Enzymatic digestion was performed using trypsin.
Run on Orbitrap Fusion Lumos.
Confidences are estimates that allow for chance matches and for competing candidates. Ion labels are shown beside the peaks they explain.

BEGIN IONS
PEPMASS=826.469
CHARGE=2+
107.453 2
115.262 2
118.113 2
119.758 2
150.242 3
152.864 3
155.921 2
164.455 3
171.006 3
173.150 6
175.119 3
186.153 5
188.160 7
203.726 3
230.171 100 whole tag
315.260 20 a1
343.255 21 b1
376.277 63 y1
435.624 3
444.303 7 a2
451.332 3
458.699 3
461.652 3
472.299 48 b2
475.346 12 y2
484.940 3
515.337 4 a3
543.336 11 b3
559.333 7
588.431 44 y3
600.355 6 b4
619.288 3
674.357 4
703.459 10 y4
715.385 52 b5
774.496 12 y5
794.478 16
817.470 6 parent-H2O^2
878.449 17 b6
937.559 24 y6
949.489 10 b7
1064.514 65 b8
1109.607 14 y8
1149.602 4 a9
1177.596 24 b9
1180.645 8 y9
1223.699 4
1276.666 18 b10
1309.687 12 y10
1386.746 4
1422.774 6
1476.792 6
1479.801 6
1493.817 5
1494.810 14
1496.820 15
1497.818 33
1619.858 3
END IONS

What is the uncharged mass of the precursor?
A neutral mass of 1650.923 Da follows from (m/z − 1.00728) × 2.

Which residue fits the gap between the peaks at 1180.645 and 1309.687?
The gap is 129.042, which matches glutamate (E), residue mass 129.043.

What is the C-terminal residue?
Residue: lysine (K).

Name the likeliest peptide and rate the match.
1. (tmt)-LEAGDYADLVK(tmt): almost certain, 99%

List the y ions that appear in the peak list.
y1, y2, y3, y4, y5, y6, y8, y9 and y10.

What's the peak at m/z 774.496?
Identity of m/z 774.496: y5 - the last 5 residues (ADLVK), charge 1+.

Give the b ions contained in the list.
b1, b2, b3, b4, b5, b6, b7, b8, b9 and b10.